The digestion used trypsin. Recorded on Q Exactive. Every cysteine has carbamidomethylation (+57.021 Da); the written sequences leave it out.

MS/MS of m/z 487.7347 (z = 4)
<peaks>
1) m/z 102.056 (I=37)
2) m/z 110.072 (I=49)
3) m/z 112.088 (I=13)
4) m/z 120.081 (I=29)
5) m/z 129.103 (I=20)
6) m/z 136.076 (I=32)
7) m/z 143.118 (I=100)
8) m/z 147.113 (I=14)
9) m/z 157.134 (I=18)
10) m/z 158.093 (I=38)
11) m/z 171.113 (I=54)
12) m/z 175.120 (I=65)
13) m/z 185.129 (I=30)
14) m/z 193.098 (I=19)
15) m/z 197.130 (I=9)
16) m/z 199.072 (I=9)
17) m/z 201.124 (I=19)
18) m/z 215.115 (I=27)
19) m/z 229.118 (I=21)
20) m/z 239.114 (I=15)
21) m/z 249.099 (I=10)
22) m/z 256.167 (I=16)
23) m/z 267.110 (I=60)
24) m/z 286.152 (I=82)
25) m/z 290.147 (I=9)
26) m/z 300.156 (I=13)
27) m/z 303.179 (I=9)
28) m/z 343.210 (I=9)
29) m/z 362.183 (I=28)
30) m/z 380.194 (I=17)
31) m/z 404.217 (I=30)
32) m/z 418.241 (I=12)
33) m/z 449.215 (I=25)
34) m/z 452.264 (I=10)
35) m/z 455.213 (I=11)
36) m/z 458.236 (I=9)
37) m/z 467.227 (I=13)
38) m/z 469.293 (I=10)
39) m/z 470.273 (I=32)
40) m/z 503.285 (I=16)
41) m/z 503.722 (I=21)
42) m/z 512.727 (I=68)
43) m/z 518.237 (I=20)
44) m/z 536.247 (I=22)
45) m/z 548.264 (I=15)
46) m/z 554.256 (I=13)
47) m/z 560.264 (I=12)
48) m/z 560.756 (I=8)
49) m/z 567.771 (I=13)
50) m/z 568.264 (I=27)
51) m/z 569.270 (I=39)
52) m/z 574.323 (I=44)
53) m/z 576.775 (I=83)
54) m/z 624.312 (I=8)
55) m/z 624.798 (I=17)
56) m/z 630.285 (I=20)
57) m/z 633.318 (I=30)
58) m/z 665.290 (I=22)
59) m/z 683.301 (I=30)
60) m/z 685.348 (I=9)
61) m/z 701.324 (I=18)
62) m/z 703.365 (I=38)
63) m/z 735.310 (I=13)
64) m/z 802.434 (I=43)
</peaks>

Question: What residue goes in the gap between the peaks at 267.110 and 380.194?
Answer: With a residue mass of 113.084, leucine or isoleucine (L/I) matches the gap of 113.084.

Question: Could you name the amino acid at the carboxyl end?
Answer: Lysine (K).

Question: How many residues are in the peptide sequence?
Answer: 16 residues long.

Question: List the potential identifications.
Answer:
* HELSSELGYNREDRDK (0.99)

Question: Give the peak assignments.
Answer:
- 102.056: Imm-E
- 110.072: Imm-H
- 112.088: Imm-R-NH3
- 129.103: y1-H2O
- 136.076: Imm-Y
- 147.113: y1
- 239.114: a2
- 249.099: b2-H2O
- 267.110: b2
- 300.156: int ELG
- 362.183: b3-H2O
- 380.194: b3
- 418.241: y3
- 449.215: b4-H2O
- 467.227: b4
- 536.247: b5-H2O
- 548.264: y8++
- 554.256: b5
- 567.771: y9-H2O++
- 568.264: y9-NH3++
- 576.775: y9++
- 624.312: y10-H2O++
- 624.798: y10-NH3++
- 633.318: y10++
- 665.290: b6-H2O
- 683.301: b6

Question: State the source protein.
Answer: Sulfate adenylyltransferase (cys-11, Q7SE75), residues 438 to 453.